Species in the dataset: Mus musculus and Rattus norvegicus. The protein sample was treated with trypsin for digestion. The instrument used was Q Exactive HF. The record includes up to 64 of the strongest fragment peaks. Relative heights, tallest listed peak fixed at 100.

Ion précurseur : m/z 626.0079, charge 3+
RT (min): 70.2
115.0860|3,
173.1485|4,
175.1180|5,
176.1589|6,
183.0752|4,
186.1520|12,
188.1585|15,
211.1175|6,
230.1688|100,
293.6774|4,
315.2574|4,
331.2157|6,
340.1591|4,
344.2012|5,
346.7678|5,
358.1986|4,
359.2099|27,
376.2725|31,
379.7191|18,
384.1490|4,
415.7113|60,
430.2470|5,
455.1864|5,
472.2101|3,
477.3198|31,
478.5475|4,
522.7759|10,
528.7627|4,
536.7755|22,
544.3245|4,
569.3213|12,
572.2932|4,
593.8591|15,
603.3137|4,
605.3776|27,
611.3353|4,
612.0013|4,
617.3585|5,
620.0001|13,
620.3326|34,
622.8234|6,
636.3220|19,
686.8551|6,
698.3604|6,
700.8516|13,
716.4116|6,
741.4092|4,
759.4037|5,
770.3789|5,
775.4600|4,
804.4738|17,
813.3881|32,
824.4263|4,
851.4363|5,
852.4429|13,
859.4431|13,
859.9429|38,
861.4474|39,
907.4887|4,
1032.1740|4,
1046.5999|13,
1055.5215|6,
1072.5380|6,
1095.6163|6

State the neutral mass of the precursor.
Applying (m/z − 1.00728) × 3 yields 1875.002 Da.

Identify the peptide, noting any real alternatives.
1. [TMT6plex]-EAREDLEAQQTK[TMT6plex] (very high, 99%)

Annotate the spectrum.
230.1688 intact tag
415.7113 b5++
620.3326 precursor-NH3+++
813.3881 b5-NH3
376.2725 y1
477.3198 y2
359.2099 b1
605.3776 y3
536.7755 b7++
636.3220 b9++
804.4738 y5
1046.5999 y7
620.0001 precursor-H2O+++
569.3213 b3-NH3
1072.5380 b7
1055.5215 b7-NH3
716.4116 y4-NH3
331.2157 a1
698.3604 b4-NH3
759.4037 y11++
430.2470 b2
358.1986 b4++
293.6774 b3++
572.2932 b8++
472.2101 internal ARED